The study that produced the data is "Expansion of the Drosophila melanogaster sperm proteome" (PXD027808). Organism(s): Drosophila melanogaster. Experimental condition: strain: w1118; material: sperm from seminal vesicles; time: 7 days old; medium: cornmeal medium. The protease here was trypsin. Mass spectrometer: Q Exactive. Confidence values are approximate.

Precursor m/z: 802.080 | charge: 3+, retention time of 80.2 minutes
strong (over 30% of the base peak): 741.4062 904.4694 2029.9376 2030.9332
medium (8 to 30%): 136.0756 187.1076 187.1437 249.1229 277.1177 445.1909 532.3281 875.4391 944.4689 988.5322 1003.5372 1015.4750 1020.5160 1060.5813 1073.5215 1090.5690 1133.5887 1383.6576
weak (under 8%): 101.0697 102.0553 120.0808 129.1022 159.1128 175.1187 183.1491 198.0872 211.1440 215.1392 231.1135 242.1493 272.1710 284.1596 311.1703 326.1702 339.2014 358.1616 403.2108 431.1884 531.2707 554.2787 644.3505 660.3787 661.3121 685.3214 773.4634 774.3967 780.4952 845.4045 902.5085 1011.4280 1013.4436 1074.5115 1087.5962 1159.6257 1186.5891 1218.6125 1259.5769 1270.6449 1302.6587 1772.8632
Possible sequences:
  FKDEPIDVEIQSVYPIQMPR (confidence 99%)
PTMs: none | Molecular formula: C109H170N26O33S | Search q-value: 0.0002 | Neutral mass: 2403.218 Da | Residues whose order the peaks leave open: F1-D7
Peak identities:
101.0697 Imm-Q
102.0553 Imm-E
120.0808 Imm-F
136.0756 Imm-Y
159.1128 int(SV-CO)
175.1187 y1
183.1491 int(PI-CO)
187.1076 int(SV)
211.1440 int(PI)
242.1493 int(IQ)
272.1710 y2
326.1702 int(PID)
339.2014 int(PIQ)
403.2108 y3
531.2707 y4
554.2787 int(PIDVE)
644.3505 y5
741.4062 y6
845.4045 b7
904.4694 y7
944.4689 b8
1003.5372 y8
1073.5215 b9
1090.5690 y9
1186.5891 b10
Probably mixed in: EFVPC(+57.02)GQWMHIDATNVMITR (3+, m/z 802.37): b2 277.1177, y9 1020.5160, y10 1133.5887, y15 1772.8632, y17 2029.9376